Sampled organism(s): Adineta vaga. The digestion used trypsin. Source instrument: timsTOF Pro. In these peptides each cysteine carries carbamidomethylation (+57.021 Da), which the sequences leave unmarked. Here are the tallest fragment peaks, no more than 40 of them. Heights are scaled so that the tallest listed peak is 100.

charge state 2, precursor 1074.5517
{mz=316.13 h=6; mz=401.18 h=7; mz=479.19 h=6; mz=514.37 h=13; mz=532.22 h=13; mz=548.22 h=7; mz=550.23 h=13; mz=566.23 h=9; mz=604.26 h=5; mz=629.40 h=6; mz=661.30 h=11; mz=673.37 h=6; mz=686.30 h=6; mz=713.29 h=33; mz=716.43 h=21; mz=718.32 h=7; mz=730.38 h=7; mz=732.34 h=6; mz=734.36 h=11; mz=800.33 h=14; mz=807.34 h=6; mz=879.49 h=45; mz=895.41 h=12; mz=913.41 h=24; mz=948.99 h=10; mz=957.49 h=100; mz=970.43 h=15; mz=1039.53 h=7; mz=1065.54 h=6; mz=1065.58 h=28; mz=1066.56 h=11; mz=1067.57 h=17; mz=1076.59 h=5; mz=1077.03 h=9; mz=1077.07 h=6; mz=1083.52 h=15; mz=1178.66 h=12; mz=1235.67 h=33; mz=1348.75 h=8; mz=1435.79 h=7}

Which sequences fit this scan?
AYPSMYSLGLWYSDLLLR
Reliability: 0.99
Lower-ranked matches: none found

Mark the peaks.
514.37 -> y4, 629.40 -> y5, 716.43 -> y6, 879.49 -> y7, 1065.58 -> y8, 1178.66 -> y9, 1235.67 -> y10, 1348.75 -> y11, 1435.79 -> y12, 957.49 -> y16++, 550.23 -> b5, 713.29 -> b6, 800.33 -> b7, 913.41 -> b8, 970.43 -> b9, 1083.52 -> b10, 948.99 -> y16-NH3++, 401.18 -> b4-H2O, 532.22 -> b5-H2O, 895.41 -> b8-H2O, 1065.54 -> p-H2O++, 316.13 -> PSM internal, 479.19 -> YPSM internal, 566.23 -> PSMYS internal

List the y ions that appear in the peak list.
y4, y5, y6, y7, y8, y9, y10, y11, y12 and y16.